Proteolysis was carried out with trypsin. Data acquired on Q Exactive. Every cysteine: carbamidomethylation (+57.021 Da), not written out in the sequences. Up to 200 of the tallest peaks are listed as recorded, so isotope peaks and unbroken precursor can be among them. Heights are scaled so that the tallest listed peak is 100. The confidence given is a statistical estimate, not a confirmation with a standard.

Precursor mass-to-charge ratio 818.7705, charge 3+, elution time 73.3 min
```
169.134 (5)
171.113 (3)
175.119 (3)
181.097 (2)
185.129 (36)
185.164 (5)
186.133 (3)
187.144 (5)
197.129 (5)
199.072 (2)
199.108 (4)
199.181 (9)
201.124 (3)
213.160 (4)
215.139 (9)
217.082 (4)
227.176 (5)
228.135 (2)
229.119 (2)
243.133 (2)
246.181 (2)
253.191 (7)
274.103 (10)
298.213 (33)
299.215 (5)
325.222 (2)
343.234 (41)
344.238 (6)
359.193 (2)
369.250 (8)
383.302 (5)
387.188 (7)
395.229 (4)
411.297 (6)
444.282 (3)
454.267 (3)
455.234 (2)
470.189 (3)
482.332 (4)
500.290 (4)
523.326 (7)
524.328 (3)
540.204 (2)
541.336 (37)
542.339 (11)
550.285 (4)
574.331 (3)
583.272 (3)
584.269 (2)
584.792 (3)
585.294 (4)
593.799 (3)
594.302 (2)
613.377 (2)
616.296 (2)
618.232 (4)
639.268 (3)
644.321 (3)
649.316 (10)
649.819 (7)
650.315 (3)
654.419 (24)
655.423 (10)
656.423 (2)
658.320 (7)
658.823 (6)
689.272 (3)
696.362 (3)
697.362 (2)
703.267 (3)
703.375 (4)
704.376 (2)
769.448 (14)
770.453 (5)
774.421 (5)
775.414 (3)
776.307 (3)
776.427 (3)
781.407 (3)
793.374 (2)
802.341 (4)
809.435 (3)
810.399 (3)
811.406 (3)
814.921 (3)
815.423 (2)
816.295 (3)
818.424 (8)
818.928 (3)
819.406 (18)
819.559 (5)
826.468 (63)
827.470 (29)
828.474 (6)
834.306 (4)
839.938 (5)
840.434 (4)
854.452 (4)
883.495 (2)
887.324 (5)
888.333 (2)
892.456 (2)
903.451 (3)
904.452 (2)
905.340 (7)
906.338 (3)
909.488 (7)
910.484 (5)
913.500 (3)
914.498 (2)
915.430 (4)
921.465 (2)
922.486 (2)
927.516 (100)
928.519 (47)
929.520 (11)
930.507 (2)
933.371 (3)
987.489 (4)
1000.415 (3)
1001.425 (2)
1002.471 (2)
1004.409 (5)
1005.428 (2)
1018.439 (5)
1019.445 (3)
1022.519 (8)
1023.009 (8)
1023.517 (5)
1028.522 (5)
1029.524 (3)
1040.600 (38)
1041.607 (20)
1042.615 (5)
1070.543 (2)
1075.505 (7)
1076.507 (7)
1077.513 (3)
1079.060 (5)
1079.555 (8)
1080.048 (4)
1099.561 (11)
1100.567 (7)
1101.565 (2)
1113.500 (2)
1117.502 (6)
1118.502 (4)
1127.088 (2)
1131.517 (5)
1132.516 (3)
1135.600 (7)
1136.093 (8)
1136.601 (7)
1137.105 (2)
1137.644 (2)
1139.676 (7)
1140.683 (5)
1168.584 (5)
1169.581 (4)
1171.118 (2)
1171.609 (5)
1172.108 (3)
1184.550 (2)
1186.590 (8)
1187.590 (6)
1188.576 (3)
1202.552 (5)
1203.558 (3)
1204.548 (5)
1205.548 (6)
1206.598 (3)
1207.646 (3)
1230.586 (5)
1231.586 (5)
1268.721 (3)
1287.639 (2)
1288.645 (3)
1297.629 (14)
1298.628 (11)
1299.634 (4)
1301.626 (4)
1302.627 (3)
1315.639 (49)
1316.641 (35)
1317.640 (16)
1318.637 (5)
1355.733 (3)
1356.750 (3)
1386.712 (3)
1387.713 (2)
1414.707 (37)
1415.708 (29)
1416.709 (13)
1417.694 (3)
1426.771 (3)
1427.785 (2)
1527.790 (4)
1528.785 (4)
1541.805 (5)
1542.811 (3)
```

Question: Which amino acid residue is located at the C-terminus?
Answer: It is lysine (K).

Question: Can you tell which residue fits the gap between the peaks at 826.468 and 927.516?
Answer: Observed 101.048, residue mass 101.048, matched to threonine (T).

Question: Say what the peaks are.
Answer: 927.516 -> y9 | 826.468 -> y8 | 1315.639 -> b12 | 928.519 -> y9 13C | 343.234 -> y3 | 1040.600 -> y10 | 1414.707 -> b13 | 541.336 -> y5 | 185.129 -> b2 | 1316.641 -> b12 13C | 298.213 -> b3 | 1415.708 -> b13 13C | 827.470 -> y8 13C | 654.419 -> y6 | 1041.607 -> y10 13C | 1317.640 -> b12 13C2 | 1297.629 -> b12-18 | 769.448 -> y7 | 1416.709 -> b13 13C2 | 542.339 -> y5 13C | 929.520 -> y9 13C2 | 1298.628 -> b12-18 13C | 1099.561 -> b10 | 649.316 -> b12-18^2 | 274.103 -> DAS internal | 655.423 -> y6 13C | 215.139 -> IT internal | 199.181 -> LL-28 internal | 1186.590 -> b11 | 1136.093 -> y21^2 13C | 369.250 -> ALLA internal | 1079.555 -> y20^2 13C | 649.819 -> b12-18^2 13C | 658.320 -> b12^2 | 523.326 -> y5-18 | 1139.676 -> y11 | 1100.567 -> b10 13C | 1136.601 -> y21^2 13C2 | 1135.600 -> y21^2 | 387.188 -> ASEV internal | 1187.590 -> b11 13C | 344.238 -> y3 13C | 411.297 -> b4 | 658.823 -> b12^2 13C | 828.474 -> y8 13C2 | 185.164 -> VI-28 internal | 1318.637 -> b12 13C3 | 770.453 -> y7 13C | 197.129 -> PV internal | 227.176 -> LL internal | 1042.615 -> y10 13C2 | 1140.683 -> y11 13C | 1028.522 -> b9 | 1079.060 -> y20^2 | 299.215 -> b3 13C | 1541.805 -> y15 | 383.302 -> a4 | 169.134 -> PV-28 internal | 1168.584 -> b11-18 | 1171.609 -> y22^2 13C | 187.144 -> IT-28 internal | 839.938 -> y16^2 | 1528.785 -> b14 13C | 1080.048 -> y20^2 13C2 | 1527.790 -> b14 | 482.332 -> b5 | 550.285 -> b10^2 | 840.434 -> y16^2 13C | 213.160 -> VI internal | 1299.634 -> b12-18 13C2 | 395.229 -> PTPV internal | 217.082 -> SE internal | 199.108 -> PT internal | 1169.581 -> b11-18 13C | 1542.811 -> y15 13C | 201.124 -> EV-28 internal | 1417.694 -> b13 13C3 | 1386.712 -> a13 | 171.113 -> PT-28 internal | 1426.771 -> y14 | 913.500 -> b8 | 1029.524 -> b9 13C | 1172.108 -> y22^2 13C2 | 444.282 -> y4 | 1355.733 -> y13 | 524.328 -> y5-18 13C | 1356.750 -> y13 13C | 1188.576 -> b11 13C2 | 809.435 -> y8-17 | 1268.721 -> y12 | 1288.645 -> a12 13C | 186.133 -> b2 13C | 593.799 -> b11^2 | 814.921 -> b15^2 | 584.792 -> b11-18^2 | 650.315 -> b12-18^2 13C2 | 1101.565 -> b10 13C2 | 613.377 -> b6 | 914.498 -> b8 13C | 815.423 -> b15^2 13C | 1171.118 -> y22^2 | 246.181 -> y2 | 656.423 -> y6 13C2 | 1070.543 -> y20-17^2 | 1137.105 -> y21^2 13C3 | 1287.639 -> a12 | 1127.088 -> y21-17^2 | 594.302 -> b11^2 13C | 1427.785 -> y14 13C | 181.097 -> PT-18 internal | 229.119 -> EV internal | 1387.713 -> a13 13C | 921.465 -> y17^2 | 325.222 -> y3-18 | 199.072 -> SE-18 internal

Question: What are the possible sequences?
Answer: IALLAMYHDASEVITGDLPTPVK, firm, 99%

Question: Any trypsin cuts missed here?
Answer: No missed cleavages.

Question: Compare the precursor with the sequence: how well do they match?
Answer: Expected m/z 818.7698; deviation +0.8 ppm.

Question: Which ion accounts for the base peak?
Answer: The identity of the m/z 927.516 peak is y9: the last 9 residues (TGDLPTPVK), charge 1+.

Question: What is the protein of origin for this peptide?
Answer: 5'-deoxynucleotidase plu3092 (plu3092, Q7N2I4), residues 59 to 81.